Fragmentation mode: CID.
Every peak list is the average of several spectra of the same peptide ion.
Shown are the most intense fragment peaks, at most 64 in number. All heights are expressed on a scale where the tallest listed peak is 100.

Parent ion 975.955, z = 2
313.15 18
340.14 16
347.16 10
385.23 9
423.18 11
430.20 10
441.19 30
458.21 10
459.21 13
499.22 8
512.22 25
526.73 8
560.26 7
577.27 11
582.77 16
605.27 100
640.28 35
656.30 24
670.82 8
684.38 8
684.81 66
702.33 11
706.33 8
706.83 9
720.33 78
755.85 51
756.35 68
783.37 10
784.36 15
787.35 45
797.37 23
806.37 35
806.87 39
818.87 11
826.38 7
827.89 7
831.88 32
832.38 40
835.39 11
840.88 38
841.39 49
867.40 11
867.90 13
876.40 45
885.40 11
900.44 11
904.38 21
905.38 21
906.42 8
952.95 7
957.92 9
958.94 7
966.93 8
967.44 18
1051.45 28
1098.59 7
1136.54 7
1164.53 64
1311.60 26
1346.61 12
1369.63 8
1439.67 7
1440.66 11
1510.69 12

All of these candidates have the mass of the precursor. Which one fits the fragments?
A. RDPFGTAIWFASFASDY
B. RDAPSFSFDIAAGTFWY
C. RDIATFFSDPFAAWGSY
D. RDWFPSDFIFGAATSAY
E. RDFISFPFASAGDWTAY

RDWFPSDFIFGAATSAY, option D. The matched b and y ions number 3 for A, 3 for B, 6 for C, 23 for D and 2 for E.

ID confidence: firm
Peak assignments: b4 605.27, b12++ 720.33, b13++ M+1 756.35, b11++ 684.81, b9 1164.53, b13++ 755.85, b15-NH3++ 841.39, y8 787.35, b16-H2O++ 876.40, b14++ M+1 806.87, b15-H2O++ 840.88, b14++ 806.37, y7 640.28, y4 441.19, b8 1051.45, b10 1311.60, y5 512.22, b10++ 656.30, b14-H2O++ 797.37, b7 M+1 905.38, b7 904.38, b9++ 582.77, y3 340.14, y13 1346.61, b13 1510.69, b5 702.33, b16++ 885.40, y9 900.44, a4 577.27, b12 M+1 1440.66, y4-H2O 423.18, b3 458.21, int FGAA 347.16, precursor-H2O++ 966.93, int PSDFI 560.26, b12 1439.67, a9 1136.54